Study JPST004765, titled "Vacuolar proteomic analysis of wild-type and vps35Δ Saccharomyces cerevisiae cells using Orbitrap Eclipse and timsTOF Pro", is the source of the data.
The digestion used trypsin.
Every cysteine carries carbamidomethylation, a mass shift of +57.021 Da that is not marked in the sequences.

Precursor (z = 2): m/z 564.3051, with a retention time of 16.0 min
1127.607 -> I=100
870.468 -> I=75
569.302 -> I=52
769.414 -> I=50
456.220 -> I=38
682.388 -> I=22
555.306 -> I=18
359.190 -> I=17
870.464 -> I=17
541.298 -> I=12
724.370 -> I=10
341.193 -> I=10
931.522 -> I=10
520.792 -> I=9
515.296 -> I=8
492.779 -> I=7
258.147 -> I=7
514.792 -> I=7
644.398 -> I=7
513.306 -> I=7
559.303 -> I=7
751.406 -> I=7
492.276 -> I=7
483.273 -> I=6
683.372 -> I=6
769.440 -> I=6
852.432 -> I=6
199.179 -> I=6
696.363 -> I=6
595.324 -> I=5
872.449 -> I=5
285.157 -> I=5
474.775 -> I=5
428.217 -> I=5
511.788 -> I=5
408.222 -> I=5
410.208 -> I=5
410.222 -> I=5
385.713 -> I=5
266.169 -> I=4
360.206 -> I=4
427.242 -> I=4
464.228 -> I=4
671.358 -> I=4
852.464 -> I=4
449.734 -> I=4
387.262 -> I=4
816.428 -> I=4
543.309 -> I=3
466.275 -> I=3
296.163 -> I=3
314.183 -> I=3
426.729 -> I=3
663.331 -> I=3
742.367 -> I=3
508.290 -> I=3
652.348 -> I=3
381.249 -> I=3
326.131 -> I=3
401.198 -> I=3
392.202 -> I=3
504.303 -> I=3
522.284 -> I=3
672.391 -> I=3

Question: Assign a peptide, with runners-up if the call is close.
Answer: SGLTSLLDGHK
Probability correct: 0.99

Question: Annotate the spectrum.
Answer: 258.15 b3, 285.16 y5^2, 341.19 y3, 359.19 b4, 426.73 y8-H2O^2, 428.22 b5-H2O, 456.22 y4, 483.27 y9-H2O^2, 492.28 y9^2, 492.78 y9^2+i, 511.79 y10-H2O^2, 520.79 y10^2, 541.30 b6-H2O, 555.31 prec-H2O^2, 559.30 b6, 569.30 y5, 644.40 a7, 672.39 b7, 682.39 y6, 751.41 y7-H2O, 769.41 y7, 852.46 y8-H2O, 870.47 y8, 1127.61 prec

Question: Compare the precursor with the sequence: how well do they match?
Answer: The computed m/z is 564.3064; the error is therefore -2.3 ppm.

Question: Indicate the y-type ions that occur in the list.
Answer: y3, y4, y5, y6, y7, y8, y9 and y10.

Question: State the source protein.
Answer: GPI transamidase component GPI16 (GPI16, P38875), residues 219 to 229.

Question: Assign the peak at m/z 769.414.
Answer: For m/z 769.414, the assignment is y7: the last 7 residues (SLLDGHK), charge 1+.